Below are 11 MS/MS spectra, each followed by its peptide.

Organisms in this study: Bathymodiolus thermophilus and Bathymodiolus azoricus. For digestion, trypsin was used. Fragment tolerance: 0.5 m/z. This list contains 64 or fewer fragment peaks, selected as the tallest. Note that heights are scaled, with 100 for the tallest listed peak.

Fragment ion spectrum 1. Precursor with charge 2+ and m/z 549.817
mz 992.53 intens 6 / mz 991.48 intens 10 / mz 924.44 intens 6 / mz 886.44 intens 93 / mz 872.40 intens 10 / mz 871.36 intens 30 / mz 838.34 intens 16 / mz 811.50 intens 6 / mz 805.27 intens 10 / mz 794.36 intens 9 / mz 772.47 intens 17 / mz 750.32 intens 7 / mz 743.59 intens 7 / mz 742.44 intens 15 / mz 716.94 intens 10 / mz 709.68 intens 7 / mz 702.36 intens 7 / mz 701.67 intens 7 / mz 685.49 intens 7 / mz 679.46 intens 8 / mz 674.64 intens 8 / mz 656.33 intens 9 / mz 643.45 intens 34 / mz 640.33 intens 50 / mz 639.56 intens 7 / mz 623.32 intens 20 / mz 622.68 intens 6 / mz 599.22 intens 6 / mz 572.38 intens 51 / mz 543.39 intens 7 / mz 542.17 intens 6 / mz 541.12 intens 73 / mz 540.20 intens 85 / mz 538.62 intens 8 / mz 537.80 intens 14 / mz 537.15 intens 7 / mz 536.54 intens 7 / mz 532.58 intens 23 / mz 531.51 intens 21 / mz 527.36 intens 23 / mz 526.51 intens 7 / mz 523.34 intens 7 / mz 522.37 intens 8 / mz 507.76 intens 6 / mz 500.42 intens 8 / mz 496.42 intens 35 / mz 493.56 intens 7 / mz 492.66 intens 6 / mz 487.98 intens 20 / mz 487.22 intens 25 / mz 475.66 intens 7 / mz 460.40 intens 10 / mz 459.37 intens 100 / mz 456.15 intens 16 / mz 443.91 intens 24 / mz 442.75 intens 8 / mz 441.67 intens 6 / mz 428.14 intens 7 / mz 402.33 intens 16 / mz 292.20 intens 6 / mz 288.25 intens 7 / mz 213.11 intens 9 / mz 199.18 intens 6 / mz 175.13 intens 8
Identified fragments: y1 = 175.13 | y2 = 288.25 | y3 = 402.33 | y4 = 459.37 | y5 = 572.38 | y6 = 643.45 | y7 = 772.47 | y8 = 886.44 | y8++ = 443.91 | b2 = 213.11 | b4 = 456.15 | b5 = 527.36 | b6 = 640.33 | b8 = 811.50 | b9 = 924.44 | b6-NH3 = 623.32 | b7-H2O = 679.46 | b8-NH3 = 794.36 | a4 = 428.14 | y4 M+1 = 460.40
ID: IVNEALGNLR - 99%
Modified residues: none
Observed mass: 1097.619 Da
Residues whose order the peaks leave open: I1-V2

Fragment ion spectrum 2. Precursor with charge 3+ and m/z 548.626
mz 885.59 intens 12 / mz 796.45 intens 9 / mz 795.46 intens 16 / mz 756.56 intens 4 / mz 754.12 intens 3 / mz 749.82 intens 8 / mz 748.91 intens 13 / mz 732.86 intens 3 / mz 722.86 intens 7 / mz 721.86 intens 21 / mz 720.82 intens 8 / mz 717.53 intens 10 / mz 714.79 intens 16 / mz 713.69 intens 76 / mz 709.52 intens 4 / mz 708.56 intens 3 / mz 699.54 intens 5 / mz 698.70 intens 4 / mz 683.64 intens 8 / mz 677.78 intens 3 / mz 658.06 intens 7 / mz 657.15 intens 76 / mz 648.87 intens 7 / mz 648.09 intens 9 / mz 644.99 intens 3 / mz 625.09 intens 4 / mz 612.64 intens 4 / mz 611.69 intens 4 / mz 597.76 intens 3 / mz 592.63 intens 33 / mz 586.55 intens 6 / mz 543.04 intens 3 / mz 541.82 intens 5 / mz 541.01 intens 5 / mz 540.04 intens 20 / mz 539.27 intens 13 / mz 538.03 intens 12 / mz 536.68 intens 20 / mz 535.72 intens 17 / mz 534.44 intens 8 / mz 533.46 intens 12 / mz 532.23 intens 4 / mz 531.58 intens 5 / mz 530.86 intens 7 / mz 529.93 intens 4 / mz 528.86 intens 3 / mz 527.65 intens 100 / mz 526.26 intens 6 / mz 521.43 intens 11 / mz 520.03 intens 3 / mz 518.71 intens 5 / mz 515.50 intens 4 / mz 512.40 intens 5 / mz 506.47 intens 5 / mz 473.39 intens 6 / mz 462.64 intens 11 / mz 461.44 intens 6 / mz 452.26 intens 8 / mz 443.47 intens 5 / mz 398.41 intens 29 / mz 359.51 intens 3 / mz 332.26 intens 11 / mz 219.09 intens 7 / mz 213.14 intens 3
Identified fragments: y3 = 452.26 | y6 = 795.46 | y6++ = 398.41 | y7++ = 462.64 | y8++ = 535.72 | y9++ = 592.63 | y10++ = 657.15 | y11++ = 713.69 | y12++ = 748.91 | b2 = 219.09 | b3 = 332.26 | y10-H2O++ = 648.09 | y6 M+1 = 796.45
ID: M[Oxidation]ALELFKPFVYNR - 99%
Modified residues: oxidation on M1
Observed mass: 1642.856 Da
Residues whose order the peaks leave open: P8-V10, Y11-R13

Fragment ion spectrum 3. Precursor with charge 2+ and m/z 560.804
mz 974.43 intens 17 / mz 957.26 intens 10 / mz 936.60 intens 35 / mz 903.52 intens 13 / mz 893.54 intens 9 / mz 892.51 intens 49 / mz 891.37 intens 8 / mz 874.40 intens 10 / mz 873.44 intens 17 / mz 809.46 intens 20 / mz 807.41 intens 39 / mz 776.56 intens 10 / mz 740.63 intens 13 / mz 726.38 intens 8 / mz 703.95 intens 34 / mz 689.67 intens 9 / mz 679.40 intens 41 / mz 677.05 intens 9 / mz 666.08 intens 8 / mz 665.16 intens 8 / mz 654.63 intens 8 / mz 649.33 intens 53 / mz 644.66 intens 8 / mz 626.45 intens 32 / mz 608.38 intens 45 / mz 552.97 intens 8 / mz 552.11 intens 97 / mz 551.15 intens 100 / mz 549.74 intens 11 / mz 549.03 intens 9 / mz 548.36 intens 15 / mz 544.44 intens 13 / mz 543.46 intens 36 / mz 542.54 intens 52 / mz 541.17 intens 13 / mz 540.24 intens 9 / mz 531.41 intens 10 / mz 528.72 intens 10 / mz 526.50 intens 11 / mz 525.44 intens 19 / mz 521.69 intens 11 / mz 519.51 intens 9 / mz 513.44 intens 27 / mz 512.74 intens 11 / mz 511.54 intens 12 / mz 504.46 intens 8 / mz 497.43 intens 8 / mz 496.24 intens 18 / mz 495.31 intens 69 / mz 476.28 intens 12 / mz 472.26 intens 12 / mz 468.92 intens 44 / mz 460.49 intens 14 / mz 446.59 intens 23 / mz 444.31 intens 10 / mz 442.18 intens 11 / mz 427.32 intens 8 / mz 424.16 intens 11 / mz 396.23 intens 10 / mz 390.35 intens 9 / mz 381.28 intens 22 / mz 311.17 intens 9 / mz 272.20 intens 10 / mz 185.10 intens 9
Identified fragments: y3 = 381.28 | y4 = 495.31 | y5 = 608.38 | y6 = 679.40 | y7 = 807.41 | y8 = 936.60 | y8++ = 468.92 | y9++ = 525.44 | b2 = 185.10 | b4 = 442.18 | b5 = 513.44 | b6 = 626.45 | b7 = 740.63 | b8 = 903.52 | b9 = 974.43 | b4-H2O = 424.16
ID: ALEQAINYAK - 99%
Modified residues: none
Observed mass: 1119.593 Da
Residues whose order the peaks leave open: none

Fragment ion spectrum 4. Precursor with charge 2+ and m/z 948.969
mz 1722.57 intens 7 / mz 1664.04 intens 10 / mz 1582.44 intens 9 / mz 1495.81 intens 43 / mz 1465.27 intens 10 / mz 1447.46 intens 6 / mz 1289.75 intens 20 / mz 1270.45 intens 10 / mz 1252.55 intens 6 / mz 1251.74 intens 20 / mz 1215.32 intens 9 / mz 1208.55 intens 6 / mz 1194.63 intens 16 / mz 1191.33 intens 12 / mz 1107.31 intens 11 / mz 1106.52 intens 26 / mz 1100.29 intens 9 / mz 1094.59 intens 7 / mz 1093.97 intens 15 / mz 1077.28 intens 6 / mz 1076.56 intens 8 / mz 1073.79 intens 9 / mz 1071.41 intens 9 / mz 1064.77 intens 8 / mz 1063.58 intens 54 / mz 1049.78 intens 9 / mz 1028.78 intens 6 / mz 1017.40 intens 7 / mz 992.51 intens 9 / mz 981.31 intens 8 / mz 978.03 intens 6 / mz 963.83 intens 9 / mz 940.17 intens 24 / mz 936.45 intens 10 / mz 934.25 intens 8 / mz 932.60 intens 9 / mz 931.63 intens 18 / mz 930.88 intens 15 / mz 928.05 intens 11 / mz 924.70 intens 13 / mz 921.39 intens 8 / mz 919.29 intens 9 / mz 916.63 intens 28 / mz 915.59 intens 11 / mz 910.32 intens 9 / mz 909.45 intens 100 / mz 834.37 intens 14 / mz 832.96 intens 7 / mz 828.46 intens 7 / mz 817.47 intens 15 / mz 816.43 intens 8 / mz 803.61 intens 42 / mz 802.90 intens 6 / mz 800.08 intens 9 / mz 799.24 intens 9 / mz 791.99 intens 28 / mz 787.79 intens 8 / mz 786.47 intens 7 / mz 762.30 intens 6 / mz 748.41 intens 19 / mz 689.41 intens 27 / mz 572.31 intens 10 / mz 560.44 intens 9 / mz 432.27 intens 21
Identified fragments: y4 = 432.27 | y5 = 560.44 | y6 = 689.41 | y7 = 803.61 | y8 = 916.63 | y9 = 1063.58 | y10 = 1194.63 | y11 = 1251.74 | y13 = 1495.81 | y13++ = 748.41 | y14++ = 791.99 | b8 = 834.37 | b10 = 1094.59 | b11 = 1208.55 | y7-NH3 = 786.47 | b8-H2O = 816.43 | b8-NH3 = 817.47 | b10-H2O = 1076.56 | p-H2O++ = 940.17 | y9 M+1 = 1064.77 | y11 M+1 = 1252.55
ID: VTNSPFGMFINEQGVTR - 99%
Modified residues: none
Observed mass: 1895.923 Da
Residues whose order the peaks leave open: V1-N3, P5-F6, G14-R17

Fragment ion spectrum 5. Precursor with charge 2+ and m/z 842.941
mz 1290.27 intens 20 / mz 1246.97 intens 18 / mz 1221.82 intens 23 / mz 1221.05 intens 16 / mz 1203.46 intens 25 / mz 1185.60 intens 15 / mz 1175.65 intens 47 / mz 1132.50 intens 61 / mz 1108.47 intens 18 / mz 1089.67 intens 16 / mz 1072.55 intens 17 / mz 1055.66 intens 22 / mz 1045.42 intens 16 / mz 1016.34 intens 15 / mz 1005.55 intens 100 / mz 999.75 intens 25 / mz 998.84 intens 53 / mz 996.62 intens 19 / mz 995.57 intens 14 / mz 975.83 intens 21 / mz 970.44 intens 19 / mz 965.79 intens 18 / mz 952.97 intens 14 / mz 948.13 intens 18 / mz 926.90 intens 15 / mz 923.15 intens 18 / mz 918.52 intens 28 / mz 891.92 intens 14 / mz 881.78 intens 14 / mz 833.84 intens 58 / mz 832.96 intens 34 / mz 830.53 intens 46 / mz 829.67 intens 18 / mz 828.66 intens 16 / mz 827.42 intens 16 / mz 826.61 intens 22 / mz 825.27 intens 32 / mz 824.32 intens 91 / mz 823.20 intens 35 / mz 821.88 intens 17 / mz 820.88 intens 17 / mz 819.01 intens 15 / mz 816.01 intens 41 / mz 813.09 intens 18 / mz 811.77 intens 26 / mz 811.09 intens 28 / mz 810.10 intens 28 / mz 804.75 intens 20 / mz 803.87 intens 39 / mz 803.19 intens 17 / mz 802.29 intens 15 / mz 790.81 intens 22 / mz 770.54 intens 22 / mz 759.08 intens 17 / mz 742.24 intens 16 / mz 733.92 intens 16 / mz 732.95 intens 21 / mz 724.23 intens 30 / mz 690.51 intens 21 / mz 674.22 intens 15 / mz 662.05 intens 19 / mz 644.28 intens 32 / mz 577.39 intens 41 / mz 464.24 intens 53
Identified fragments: y4 = 464.24 | y5 = 577.39 | y6 = 690.51 | y8 = 918.52 | y9 = 1005.55 | y11 = 1175.65 | b10 = 995.57 | b11 = 1108.47 | p-H2O++ = 833.84
ID: TTSGYGISDLILSTTR - 99%
Modified residues: none
Observed mass: 1683.867 Da
Residues whose order the peaks leave open: T1-Y5, G6-I7, D9-L10, S13-R16

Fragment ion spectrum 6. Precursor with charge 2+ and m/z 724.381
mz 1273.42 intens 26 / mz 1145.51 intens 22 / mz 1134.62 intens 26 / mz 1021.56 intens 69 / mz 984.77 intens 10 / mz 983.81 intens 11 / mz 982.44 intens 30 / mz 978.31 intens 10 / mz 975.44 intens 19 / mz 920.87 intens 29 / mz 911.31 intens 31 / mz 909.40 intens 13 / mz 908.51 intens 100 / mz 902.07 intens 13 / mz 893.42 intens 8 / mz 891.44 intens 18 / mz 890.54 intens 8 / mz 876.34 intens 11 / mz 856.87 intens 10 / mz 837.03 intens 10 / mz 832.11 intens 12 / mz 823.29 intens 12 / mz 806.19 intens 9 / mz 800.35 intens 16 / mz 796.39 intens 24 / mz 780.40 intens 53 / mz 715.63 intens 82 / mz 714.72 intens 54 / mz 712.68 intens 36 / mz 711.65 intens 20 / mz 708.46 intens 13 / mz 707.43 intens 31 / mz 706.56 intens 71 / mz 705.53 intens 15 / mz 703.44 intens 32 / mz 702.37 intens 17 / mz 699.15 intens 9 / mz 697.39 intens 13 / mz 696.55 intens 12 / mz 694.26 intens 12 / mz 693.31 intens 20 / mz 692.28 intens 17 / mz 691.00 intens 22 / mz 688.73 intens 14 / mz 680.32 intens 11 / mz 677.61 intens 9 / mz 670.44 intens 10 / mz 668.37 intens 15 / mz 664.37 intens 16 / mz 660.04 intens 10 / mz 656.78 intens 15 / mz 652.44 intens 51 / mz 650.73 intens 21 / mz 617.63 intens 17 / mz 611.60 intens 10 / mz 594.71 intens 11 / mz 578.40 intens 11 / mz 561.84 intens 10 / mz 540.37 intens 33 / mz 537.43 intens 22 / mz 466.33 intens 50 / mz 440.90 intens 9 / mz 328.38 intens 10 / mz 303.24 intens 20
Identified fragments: y2 = 303.24 | y3 = 466.33 | y4 = 537.43 | y5 = 652.44 | y6 = 780.40 | y7 = 908.51 | y8 = 1021.56 | y9 = 1134.62 | y10++ = 617.63 | b5 = 540.37 | b6 = 668.37 | b7 = 796.39 | b8 = 911.31 | b9 = 982.44 | b10 = 1145.51 | y7-NH3 = 891.44 | b8-H2O = 893.42 | p-H2O++ = 715.63 | y7 M+1 = 909.40
ID: VDVLLQQDAYQR - 99%
Modified residues: none
Observed mass: 1446.747 Da
Residues whose order the peaks leave open: V1-D2, Q11-R12

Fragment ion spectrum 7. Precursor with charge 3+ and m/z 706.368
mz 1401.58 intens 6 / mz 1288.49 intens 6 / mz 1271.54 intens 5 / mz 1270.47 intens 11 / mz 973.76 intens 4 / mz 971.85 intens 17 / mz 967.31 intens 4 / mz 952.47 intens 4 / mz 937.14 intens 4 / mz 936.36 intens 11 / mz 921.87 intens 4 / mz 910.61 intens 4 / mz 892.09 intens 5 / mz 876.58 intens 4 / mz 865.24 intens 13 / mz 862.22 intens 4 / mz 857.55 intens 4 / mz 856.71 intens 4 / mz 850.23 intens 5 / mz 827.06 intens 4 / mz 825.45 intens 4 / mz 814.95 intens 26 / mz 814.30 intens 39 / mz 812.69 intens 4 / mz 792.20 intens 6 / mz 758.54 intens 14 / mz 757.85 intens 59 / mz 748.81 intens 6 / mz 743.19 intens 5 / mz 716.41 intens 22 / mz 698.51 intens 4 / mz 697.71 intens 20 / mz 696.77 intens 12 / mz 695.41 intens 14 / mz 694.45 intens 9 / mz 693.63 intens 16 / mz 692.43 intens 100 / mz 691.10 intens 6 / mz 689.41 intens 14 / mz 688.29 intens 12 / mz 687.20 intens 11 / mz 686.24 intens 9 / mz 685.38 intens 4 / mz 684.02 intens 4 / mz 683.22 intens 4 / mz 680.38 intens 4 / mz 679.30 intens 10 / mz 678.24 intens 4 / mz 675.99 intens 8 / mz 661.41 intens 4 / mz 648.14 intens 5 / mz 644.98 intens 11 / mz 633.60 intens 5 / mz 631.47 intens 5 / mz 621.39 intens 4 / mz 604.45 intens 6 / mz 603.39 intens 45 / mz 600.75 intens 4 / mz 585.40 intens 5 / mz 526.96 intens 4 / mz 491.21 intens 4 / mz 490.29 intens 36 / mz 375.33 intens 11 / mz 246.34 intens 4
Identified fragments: y2 = 246.34 | y3 = 375.33 | y4 = 490.29 | y5 = 603.39 | y6 = 716.41 | y12++ = 688.29 | y17++ = 967.31 | b12 = 1288.49 | b12++ = 644.98 | b13 = 1401.58 | b14++ = 757.85 | b15++ = 814.30 | b17++ = 936.36 | b18++ = 971.85 | y5-H2O = 585.40 | b13-H2O++ = 692.43 | y12-H2O++ or y12-NH3++ = 679.30 | y4 M+1 = 491.21 | y5 M+1 = 604.45
ID: SPNFAIIDEVDSILIDEAR - 90%
Modified residues: none
Observed mass: 2116.082 Da
Residues whose order the peaks leave open: S1-P2, N3-I7, D8-S12

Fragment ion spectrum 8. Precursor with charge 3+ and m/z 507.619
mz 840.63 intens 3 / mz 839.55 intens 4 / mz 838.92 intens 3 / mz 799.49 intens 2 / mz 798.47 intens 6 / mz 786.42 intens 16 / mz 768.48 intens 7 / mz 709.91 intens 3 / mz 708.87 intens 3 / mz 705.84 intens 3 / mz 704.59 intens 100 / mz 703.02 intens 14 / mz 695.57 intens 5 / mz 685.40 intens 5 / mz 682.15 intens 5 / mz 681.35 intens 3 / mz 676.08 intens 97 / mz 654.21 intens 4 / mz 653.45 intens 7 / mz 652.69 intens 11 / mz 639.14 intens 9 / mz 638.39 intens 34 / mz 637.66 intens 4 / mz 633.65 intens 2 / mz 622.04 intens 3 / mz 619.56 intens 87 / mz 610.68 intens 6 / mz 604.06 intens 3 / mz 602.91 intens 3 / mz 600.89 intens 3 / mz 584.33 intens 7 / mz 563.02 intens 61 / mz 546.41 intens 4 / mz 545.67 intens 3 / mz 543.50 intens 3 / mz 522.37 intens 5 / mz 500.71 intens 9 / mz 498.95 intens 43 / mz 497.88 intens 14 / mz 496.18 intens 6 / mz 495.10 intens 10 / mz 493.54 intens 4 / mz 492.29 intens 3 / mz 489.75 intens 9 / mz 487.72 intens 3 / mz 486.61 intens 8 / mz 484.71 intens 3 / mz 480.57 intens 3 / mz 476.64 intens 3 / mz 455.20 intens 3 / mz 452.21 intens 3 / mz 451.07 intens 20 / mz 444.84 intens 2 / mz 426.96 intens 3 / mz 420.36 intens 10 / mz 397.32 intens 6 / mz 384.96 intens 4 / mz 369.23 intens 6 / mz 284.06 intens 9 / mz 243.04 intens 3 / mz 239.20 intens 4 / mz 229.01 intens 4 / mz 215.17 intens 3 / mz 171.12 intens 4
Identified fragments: y7 = 768.48 | y8 = 839.55 | y8++ = 420.36 | y11++ = 563.02 | y12++ = 619.56 | y13++ = 676.08 | y13+++ = 451.07 | y14++ = 704.59 | b2 = 171.12 | b3 = 284.06 | b4 = 397.32 | b13++ = 652.69 | y8 M+1 = 840.63
ID: LGLIDGIADANHIAK - 99%
Modified residues: none
Observed mass: 1519.835 Da
Residues whose order the peaks leave open: D5-I7, D9-I13, A14-K15

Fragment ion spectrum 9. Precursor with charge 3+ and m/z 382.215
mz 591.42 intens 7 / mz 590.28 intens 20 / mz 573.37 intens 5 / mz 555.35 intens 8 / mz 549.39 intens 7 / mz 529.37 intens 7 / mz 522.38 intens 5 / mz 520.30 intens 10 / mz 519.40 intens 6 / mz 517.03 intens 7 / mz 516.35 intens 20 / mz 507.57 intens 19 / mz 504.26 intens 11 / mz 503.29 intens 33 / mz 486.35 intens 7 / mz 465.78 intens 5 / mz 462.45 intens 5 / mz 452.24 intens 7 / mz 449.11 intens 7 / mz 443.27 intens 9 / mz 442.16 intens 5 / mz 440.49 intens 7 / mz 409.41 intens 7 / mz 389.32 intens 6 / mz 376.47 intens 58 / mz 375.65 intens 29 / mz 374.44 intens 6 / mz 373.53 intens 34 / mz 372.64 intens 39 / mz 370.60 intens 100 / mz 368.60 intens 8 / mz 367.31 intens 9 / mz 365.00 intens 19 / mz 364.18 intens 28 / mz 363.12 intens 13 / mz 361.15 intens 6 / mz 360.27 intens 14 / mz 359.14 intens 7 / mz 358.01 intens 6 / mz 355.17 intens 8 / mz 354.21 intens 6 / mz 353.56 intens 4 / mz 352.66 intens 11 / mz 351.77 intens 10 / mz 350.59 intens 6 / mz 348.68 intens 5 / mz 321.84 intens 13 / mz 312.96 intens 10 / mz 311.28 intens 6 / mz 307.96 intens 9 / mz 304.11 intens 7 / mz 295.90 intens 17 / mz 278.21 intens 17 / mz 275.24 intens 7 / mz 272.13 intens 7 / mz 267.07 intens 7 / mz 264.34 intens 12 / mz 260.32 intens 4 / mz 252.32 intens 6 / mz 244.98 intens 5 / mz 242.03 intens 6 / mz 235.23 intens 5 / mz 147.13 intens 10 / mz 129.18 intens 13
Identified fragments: y1 = 147.13 | y3 = 275.24 | y4 = 389.32 | y5 = 503.29 | y6 = 590.28 | y6++ = 295.90 | y7++ = 352.66 | y10++ = 516.35 | b4 = 442.16 | b5 = 555.35 | b5++ = 278.21 | b6++ = 321.84 | p-H2O+++ = 376.47 | y5 M+1 = 504.26 | y6 M+1 = 591.42
ID: IKAELSNNAGK - 99%
Modified residues: none
Observed mass: 1143.623 Da
Residues whose order the peaks leave open: K2-E4, A9-G10

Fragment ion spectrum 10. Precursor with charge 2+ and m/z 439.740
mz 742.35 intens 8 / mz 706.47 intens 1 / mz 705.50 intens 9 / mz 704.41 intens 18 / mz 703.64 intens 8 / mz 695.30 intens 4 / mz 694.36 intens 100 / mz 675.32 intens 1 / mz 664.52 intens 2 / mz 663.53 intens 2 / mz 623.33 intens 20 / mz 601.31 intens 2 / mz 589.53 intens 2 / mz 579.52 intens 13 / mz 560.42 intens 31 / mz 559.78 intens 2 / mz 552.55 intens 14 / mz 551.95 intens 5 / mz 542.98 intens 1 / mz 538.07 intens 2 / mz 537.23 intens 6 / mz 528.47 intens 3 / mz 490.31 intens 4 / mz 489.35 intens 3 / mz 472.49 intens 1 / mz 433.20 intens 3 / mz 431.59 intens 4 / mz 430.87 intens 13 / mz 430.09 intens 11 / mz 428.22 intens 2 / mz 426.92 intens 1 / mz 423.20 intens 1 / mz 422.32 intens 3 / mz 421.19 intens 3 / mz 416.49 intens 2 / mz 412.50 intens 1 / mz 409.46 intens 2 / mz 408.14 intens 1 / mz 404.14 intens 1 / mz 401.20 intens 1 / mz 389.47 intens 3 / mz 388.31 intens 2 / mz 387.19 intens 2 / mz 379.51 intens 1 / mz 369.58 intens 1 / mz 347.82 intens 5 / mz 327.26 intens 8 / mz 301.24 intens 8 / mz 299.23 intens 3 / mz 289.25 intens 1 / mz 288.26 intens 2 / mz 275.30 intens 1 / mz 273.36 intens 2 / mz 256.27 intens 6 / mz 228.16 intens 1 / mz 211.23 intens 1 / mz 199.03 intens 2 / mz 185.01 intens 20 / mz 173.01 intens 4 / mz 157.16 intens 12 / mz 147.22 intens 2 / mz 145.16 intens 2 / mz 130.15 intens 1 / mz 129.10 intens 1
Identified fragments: y5 = 552.55 | y6 = 623.33 | y7 = 694.36 | y7++ = 347.82 | b2 = 185.01 | b3 = 256.27 | b4 = 327.26 | b5 = 490.31 | a2 = 157.16 | a4 = 299.23 | a8 = 704.41 | p-H2O++ = 430.87 | y7 M+1 = 695.30
ID: ALAAYNAGK - 99%
Modified residues: none
Observed mass: 877.465 Da
Residues whose order the peaks leave open: A1-L2, N6-K9

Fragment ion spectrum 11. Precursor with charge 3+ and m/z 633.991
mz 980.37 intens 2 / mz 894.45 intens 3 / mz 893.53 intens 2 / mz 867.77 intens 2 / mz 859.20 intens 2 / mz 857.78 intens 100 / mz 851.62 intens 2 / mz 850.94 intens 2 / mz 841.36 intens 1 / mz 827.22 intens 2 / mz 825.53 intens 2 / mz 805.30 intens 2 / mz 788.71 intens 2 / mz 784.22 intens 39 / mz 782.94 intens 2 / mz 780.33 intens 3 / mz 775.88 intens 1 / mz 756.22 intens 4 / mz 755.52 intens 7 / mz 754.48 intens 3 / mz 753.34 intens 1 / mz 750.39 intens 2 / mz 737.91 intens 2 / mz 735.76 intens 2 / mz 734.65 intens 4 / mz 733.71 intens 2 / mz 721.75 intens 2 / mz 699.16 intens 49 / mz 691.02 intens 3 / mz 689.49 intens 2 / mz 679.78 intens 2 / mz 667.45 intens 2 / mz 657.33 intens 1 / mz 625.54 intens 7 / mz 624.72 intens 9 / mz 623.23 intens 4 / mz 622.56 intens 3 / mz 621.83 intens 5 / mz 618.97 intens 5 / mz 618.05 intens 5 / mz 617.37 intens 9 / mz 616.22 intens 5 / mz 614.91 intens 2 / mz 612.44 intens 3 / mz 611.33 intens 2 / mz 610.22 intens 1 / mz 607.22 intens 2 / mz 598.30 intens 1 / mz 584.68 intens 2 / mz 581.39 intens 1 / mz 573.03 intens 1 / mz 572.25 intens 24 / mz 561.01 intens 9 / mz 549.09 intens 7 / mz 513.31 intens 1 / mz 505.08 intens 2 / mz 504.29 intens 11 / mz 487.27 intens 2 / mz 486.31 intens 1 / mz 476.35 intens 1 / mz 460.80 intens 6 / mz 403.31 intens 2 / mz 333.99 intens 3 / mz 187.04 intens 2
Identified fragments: y7++ = 403.31 | y10++ = 561.01 | y11++ = 617.37 | y12++ = 699.16 | y13++ = 755.52 | y14++ = 784.22 | y15++ = 857.78 | y15+++ = 572.25 | b2 = 187.04 | b3 = 333.99 | b6 = 667.45 | b7 = 780.33 | b12++ = 612.44 | b5 or y9++ = 504.29
ID: GEFGIYLISDGANKPYR - 99%
Modified residues: none
Observed mass: 1898.951 Da
Residues whose order the peaks leave open: G1-E2, I8-D10, G11-A12, N13-R17